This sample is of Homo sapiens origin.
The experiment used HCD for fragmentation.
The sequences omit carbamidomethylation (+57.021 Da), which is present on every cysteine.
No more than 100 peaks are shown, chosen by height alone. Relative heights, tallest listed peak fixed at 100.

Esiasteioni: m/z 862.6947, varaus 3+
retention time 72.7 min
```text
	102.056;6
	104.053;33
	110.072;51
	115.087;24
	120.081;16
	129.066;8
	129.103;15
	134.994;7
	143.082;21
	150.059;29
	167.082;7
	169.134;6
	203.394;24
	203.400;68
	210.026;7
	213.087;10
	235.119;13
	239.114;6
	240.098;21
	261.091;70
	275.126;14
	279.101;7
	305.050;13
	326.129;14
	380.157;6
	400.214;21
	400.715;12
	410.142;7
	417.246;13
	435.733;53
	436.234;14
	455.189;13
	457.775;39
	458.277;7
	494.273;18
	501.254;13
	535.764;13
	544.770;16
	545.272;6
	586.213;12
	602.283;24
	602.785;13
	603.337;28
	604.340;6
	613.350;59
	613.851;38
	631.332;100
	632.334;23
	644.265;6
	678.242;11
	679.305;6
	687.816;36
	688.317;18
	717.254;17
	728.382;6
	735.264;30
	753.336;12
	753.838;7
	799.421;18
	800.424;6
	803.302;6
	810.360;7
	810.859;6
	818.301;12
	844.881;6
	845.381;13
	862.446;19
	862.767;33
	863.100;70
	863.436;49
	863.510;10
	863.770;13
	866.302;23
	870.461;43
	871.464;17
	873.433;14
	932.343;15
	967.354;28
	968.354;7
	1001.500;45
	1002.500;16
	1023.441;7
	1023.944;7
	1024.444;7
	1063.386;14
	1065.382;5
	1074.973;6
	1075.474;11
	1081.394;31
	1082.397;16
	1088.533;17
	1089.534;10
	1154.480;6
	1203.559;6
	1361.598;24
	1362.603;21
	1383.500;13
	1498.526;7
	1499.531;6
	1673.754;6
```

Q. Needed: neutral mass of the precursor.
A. 2585.062 Da, obtained as 3 × (m/z − 1.00728).

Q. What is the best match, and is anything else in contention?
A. AALTHHPAAMSN[Deamidated]GNMNTMGHMMEM (confidence 99%)

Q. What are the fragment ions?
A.
150.059: y1 +M
279.101: y2 +E
410.142: y3 +M
678.242: y5 +HM
735.264: y6 +G
866.302: y7 +M
967.354: y8 +T
1081.394: y9 +N
1383.500: y12 +GNM
1498.526: y13 +N[Deamidated]
143.082: b2 +AA
494.273: b5 +LTH
631.332: b6 +H
728.382: b7 +P
799.421: b8 +A
400.214: b8^2+
870.461: b9 +A
435.733: b9^2+
1001.500: b10 +M
501.254: b10^2+
1088.533: b11 +S
544.770: b11^2+
1203.559: b12 +N[Deamidated]
602.283: b12^2+
687.816: b14^2+ +GN
753.336: b15^2+ +M
810.360: b16^2+ +N
1023.441: b20^2+
1154.480: b22^2+ +MM
261.091: y2-18
717.254: y6-18
1063.386: y9-18
535.764: b11-18^2+
679.305: b14-17^2+
115.087: a2
603.337: a6
235.119: int. HP
239.114: int. TH
275.126: int. HH
326.129: int. MGH
102.056: imm E
104.053: imm M
110.072: imm H
400.715: b8^2+ isotope
436.234: b9^2+ isotope
545.272: b11^2+ isotope
602.785: b12^2+ isotope
604.340: a6 isotope
632.334: b6 isotope
688.317: b14^2+ isotope
753.838: b15^2+ isotope
800.424: b8 isotope
810.859: b16^2+ isotope
871.464: b9 isotope
968.354: y8 isotope
1002.500: b10 isotope
1023.944: b20^2+ isotope
1024.444: b20^2+ 2nd isotope
1082.397: y9 isotope
1089.534: b11 isotope
1499.531: y13 isotope

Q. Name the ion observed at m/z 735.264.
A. m/z 735.264 is y6: the last 6 residues (GHMMEM), charge 1+.

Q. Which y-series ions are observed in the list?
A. y1, y2, y3, y5, y6, y7, y8, y9, y12 and y13.

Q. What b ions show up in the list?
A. b2, b5, b6, b7, b8, b9, b10, b11, b12, b14, b15, b16, b20 and b22.